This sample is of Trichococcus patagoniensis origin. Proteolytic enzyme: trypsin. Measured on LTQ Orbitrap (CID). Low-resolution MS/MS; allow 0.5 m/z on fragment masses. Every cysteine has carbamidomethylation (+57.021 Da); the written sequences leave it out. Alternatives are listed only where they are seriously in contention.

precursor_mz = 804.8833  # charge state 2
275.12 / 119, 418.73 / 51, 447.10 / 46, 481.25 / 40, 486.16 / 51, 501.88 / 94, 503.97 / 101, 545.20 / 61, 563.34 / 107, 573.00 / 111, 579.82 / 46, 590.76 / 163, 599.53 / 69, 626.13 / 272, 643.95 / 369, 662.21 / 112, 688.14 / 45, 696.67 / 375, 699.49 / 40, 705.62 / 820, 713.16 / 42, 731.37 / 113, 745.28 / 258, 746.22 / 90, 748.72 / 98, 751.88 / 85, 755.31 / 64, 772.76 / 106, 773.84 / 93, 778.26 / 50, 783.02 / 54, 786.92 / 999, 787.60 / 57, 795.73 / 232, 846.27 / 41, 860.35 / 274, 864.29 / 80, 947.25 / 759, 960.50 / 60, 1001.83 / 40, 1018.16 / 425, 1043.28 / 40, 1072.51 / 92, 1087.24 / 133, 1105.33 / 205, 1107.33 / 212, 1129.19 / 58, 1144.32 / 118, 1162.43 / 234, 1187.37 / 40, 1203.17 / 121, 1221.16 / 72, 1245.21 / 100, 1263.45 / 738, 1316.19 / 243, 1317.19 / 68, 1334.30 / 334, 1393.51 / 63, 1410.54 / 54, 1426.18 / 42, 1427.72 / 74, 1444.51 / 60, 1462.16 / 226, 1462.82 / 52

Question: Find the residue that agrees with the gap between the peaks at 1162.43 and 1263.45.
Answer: The step is 101.02; threonine (T) has residue mass 101.05 and matches it.

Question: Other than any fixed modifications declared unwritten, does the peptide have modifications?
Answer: Yes. Modification(s): oxidation on M3.

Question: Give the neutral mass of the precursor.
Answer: 1607.752 Da, found by subtracting 1.00728 from the m/z and multiplying the difference by 2.

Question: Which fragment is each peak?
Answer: 275.12 (y2 +QK), 745.28 (y6), 860.35 (y7 +D), 947.25 (y8 +S), 1018.16 (y9 +A), 1105.33 (y10 +S), 1162.43 (y11 +G), 1263.45 (y12 +T), 1410.54 (y13 +M[Oxidation]), 705.62 (y13²⁺), 755.31 (y14²⁺ +V), 447.10 (b4), 503.97 (b5 +G), 662.21 (b7 +SA), 864.29 (b9 +SD), 1107.33 (b11 +NE), 1334.30 (b13 +NL), 1144.32 (y11-H2O), 1393.51 (y13-NH3), 696.67 (y13-H2O²⁺), 486.16 (b5-H2O), 731.37 (b8-H2O), 846.27 (b9-H2O), 1444.51 (b14-H2O), 563.34 (a6), 573.00 (b6-H2O or y11-H2O²⁺), 795.73 (prec-H2O²⁺), 746.22 (y6 M+1)

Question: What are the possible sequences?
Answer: VVM[Oxidation]TGSASDNENLQK (almost certain, 99%)

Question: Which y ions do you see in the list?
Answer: y2, y6, y7, y8, y9, y10, y11, y12, y13 and y14.

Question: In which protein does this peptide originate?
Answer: Type I restriction enzyme endonuclease subunit (C8U37_10870, A0A2T5IL25), residues 626 to 640.

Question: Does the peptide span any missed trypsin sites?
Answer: It has none.

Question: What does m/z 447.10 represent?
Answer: The peak at m/z 447.10 is assigned to b4, which represents the first 4 residues (VVMT), charge 1+.